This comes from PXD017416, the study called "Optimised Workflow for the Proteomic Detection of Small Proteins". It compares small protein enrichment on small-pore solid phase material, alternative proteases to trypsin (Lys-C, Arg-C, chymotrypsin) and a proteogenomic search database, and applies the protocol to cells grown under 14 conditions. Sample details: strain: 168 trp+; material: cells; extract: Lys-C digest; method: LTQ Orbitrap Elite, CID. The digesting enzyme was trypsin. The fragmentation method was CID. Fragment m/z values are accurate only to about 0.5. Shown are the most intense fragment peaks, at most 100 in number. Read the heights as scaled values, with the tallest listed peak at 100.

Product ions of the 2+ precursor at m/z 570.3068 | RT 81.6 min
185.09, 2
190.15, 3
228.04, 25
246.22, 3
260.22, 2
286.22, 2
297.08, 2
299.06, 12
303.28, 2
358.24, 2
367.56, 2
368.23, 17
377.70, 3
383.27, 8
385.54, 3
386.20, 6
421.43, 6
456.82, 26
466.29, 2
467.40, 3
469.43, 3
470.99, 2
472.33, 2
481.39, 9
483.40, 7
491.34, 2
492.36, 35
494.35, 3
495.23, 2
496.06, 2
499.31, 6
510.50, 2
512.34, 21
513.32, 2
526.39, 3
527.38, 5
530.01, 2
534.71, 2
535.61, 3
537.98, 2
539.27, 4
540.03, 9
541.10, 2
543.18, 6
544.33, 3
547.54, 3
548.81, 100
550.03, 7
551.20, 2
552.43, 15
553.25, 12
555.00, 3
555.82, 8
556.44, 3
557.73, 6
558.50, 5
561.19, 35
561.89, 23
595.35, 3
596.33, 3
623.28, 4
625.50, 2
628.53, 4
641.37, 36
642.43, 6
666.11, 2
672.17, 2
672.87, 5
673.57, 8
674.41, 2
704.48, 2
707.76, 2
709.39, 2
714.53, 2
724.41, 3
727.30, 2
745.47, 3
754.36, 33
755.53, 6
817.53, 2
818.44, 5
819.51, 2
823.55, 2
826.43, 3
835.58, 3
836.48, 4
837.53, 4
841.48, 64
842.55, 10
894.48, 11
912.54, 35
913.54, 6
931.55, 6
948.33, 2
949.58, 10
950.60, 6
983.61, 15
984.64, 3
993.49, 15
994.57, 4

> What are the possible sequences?
[Carbamyl]-LAASLEEHVK
Conf.: 0.85

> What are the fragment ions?
y7 841.48 | y5 641.37 | y9++ 492.36 | y8 912.54 | p-H2O++ 561.19 | y6 754.36 | y8++ 456.82 | b2 228.04 | y4 512.34 | b4-H2O 368.23 | b9 993.49 | y9 983.61 | b3 299.06 | b8 894.48 | y7 M+1 842.55 | b5-H2O 481.39 | y3 383.27 | y5 M+1 642.43 | b5 499.31 | b4 386.20 | y6 M+1 755.53 | y8 M+1 913.54 | b9 M+1 994.57 | y2 246.22 | y9 M+1 984.64 | y4-H2O 494.35 | y7-H2O 823.55 | y4 M+1 513.32

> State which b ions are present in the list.
b2, b3, b4, b5, b8 and b9.

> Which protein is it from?
NADH dehydrogenase (ahpF, P42974), residues 265 to 274.